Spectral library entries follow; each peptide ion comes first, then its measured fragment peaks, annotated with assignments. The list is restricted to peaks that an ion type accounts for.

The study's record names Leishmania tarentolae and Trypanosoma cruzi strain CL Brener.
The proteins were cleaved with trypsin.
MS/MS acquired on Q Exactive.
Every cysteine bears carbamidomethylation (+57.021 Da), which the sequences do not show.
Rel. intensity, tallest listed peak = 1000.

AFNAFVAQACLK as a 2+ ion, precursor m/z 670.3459
(120.081,668) Imm-F
(191.118,685) a(2)
(219.113,361) b(2)
(262.120,171) internal FN
(333.158,718) b(3)
(404.193,377) b(4)
(420.226,205) y(3)
(491.267,133) y(4)
(690.361,1000) y(6)
(789.435,986) y(7)
(936.491,968) y(8)
(1007.534,424) y(9)
(1121.573,230) y(10)
Confidence: high

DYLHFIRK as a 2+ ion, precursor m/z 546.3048
(84.081,130) Imm-K-NH3
(86.097,559) Imm-L/I
(110.071,627) Imm-H
(129.102,140) y(1)-H2O
(136.075,71) Imm-Y
(251.102,883) a(2)
(251.149,80) internal LH
(279.097,517) b(2)
(303.214,71) y(2)
(350.716,867) y(5)^2+
(407.257,262) y(6)^2+
(416.297,129) y(3)
(488.790,327) y(7)^2+
(537.794,106) prec-NH3^2+
(563.366,1000) y(4)
(700.424,944) y(5)
(813.503,299) y(6)
Confidence: high

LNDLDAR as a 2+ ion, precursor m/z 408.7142
(86.097,1000) Imm-L/I
(158.093,19) y(1)-NH3
(175.120,57) y(1)
(200.140,36) a(2)
(211.108,73) b(2)-NH3
(228.135,79) b(2)
(229.131,18) y(2)-NH3
(230.077,26) internal ND
(246.157,453) y(2)
(326.136,36) b(3)-NH3
(343.163,36) b(3)
(344.155,14) y(3)-NH3
(361.184,135) y(3)
(474.269,91) y(4)
(589.296,142) y(5)
(686.311,32) y(6)-NH3
(703.339,81) y(6)
Confidence: high